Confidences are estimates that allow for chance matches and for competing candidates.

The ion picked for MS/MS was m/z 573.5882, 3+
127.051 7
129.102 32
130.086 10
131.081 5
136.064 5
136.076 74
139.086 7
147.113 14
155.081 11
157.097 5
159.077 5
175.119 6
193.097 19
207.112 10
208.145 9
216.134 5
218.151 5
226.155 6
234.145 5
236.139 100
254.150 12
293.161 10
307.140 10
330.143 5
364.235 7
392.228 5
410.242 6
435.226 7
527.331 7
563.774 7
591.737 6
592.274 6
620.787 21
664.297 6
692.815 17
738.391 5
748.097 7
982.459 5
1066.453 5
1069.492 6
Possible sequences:
* GGGYGSGGGSGGRYGSGGGSK: 0.90
Mods: none | Theoretical neutral mass: 1717.7404 Da | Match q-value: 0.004 | From protein: Keratin, type II cytoskeletal 2 epidermal (KRT2, P35908) | Position in protein: 560-580 | Specificity: one end was not made by the enzyme | Residues the ladder does not order: G1-Y4, G11-G19
Ion assignments:
m/z 147.113: y1
m/z 234.145: y2
m/z 982.459: y11
m/z 1069.492: y12
m/z 563.774: y13²⁺
m/z 592.274: y14²⁺
m/z 620.787: y15²⁺
m/z 664.297: y16²⁺
m/z 692.815: y17²⁺
m/z 129.102: y1-H2O
m/z 130.086: y1-NH3
m/z 216.134: y2-H2O
m/z 136.076: imm. Y

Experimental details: In terms of species, the sample is from Plasmodium falciparum 3D7. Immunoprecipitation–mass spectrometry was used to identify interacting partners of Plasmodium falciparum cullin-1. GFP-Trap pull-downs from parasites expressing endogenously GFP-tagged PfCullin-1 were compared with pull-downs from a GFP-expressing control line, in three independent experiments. Saponin-isolated parasites lysed in NP-40 buffer; GFP-Trap immunoprecipitation; SDS elution, short SDS-PAGE stacking, in-gel trypsin digestion; LC-MS/MS on Q Exactive HF with HCD fragmentation. Conditions of this sample: material: parasite lysate (asexual erythrocytic stages); genotype: GFP-expressing control; treatment: GFP-Trap immunoprecipitation; time: asynchronous culture; medium: RPMI 1640-albumax with human erythrocytes; extract: GFP-Trap eluate, in-gel tryptic digest. Digest: trypsin. How were the spectra acquired? On Q Exactive HF, using HCD.